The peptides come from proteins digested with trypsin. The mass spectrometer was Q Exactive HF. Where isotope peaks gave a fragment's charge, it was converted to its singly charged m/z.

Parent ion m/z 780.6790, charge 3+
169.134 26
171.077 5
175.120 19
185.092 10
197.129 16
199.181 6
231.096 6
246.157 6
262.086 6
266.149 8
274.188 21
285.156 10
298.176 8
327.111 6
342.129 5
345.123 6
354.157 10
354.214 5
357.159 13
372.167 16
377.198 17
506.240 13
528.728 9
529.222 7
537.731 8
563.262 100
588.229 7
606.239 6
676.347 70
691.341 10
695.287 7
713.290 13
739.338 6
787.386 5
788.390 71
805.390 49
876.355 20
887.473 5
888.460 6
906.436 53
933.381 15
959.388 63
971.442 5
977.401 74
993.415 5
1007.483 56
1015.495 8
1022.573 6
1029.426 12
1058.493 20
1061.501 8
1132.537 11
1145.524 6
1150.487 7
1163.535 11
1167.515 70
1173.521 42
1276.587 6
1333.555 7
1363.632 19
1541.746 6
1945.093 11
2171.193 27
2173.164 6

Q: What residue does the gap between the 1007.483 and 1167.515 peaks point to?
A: Delta = 160.032; match: cysteine (C) with carbamidomethylation (residue mass 160.031).

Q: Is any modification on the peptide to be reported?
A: Yes, the peptide has carbamidomethylation on C11.

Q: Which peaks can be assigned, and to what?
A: int(PV-CO) 169.134 | y1 175.120 | int(PV) 197.129 | int(TE) 231.096 | y2 246.157 | int(C(cam)T) 262.086 | int(TPV) 298.176 | int(PED) 342.129 | b3-H2O 354.157 | int(PVC(cam)) 357.159 | b3 372.167 | y3 377.198 | y4 506.240 | b9-H2O^2+ 528.728 | b9^2+ 537.731 | y5 563.262 | int(PEDYT) 606.239 | y6 676.347 | b6 713.290 | y7-H2O 787.386 | y7 805.390 | b7 876.355 | y8 906.436 | b8-H2O 959.388 | b8 977.401 | y9 1007.483 | a10 1145.524 | y10-NH3 1150.487 | y10 1167.515 | b10 1173.521 | b11 1333.555 | y12 1363.632

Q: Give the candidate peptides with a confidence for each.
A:
* FSHPEDYTPVC(cam)TTELGEMAR [99%]

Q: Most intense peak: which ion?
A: The signal at m/z 563.262 corresponds to y5, namely the last 5 residues (GEMAR), charge 1+.